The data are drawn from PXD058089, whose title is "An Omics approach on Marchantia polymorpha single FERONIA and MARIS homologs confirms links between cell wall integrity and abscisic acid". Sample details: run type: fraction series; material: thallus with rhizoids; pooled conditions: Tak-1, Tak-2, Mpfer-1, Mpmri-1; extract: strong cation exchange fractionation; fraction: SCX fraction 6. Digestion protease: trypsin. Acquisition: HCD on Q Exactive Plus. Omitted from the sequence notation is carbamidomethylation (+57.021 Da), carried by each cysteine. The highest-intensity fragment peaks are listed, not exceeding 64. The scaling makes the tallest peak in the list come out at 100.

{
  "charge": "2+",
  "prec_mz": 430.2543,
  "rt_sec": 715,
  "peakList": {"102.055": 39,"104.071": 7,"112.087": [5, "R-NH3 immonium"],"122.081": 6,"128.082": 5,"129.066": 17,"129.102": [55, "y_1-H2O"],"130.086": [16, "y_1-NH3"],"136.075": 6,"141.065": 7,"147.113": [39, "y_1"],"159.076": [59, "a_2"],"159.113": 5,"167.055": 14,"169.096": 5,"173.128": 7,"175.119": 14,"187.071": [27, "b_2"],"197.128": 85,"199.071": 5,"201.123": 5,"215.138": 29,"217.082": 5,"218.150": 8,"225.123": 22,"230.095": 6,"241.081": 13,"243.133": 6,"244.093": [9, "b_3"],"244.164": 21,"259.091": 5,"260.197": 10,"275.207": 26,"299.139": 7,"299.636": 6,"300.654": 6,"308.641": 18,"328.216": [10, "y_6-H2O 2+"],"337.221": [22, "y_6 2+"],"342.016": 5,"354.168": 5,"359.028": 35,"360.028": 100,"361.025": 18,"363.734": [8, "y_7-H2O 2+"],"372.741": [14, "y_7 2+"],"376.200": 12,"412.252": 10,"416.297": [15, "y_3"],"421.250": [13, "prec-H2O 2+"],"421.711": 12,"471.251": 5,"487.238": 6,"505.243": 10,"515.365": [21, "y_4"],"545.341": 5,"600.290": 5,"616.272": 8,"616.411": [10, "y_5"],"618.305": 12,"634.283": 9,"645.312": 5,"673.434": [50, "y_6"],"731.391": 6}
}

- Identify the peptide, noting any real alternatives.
  * DAGTVIRK, 99%

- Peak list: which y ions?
  y1, y3, y4, y5, y6 and y7.